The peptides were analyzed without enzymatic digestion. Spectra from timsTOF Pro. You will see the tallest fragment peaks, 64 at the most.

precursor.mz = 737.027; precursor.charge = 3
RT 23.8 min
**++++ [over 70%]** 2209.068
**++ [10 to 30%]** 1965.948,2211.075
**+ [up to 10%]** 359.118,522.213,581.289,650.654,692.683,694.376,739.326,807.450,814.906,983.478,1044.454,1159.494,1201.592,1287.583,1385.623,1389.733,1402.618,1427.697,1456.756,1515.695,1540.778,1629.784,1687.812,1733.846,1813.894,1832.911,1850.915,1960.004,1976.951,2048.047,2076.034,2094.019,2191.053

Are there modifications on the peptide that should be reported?
Nope.

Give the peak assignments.
522.21 b4; 581.29 y5; 694.38 y6; 807.45 y7; 814.91 b13 2+; 983.48 y16 2+; 1287.58 b10; 1402.62 b11; 1427.70 y12; 1515.70 b12; 1540.78 y13; 1813.89 b15; 1832.91 y15-H2O; 1850.92 y15; 1965.95 y16; 1976.95 b16; 2076.03 b17; 2094.02 y17; 2209.07 parent

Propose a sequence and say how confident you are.
1) DKDYFLFRDSDILGKYVD, probability 99%

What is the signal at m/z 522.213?
The identity of the m/z 522.213 peak is b4: the first 4 residues (DKDY), charge 1+.

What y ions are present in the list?
y5, y6, y7, y12, y13, y15, y16 and y17.

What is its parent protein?
10 kDa heat shock protein, mitochondrial (Hspe1, Q64433), residues 85 to 102.